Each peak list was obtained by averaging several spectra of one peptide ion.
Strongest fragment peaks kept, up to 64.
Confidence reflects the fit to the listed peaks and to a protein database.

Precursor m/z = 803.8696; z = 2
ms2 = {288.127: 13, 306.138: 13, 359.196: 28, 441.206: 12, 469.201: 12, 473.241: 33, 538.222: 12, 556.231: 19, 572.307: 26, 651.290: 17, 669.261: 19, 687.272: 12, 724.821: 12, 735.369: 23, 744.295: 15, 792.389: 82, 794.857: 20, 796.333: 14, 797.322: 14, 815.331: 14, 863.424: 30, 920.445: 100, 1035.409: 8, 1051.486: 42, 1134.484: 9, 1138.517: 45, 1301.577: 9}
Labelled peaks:
359.196 y3
473.241 y4
572.307 y5
735.369 y6
792.389 y7
863.424 y8
920.445 y9
1051.486 y10
1138.517 y11
1301.577 y12
651.290 y12^2
724.821 y13^2
306.138 b3
469.201 b4
556.231 b5
687.272 b6
744.295 b7
815.331 b8
1035.409 b10
1134.484 b11
288.127 b3-H2O
538.222 b5-H2O
669.261 b6-H2O
797.322 b8-H2O
441.206 a4
794.857 prec-H2O^2
Shortlist:
- ASFYSMGAGYVNPSR (very strong)
Mods: none
Formula: C71H103N19O22S
Theoretical neutral mass: 1605.7246 Da

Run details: Taxon: Zea mays. Fragmentation mode: CID.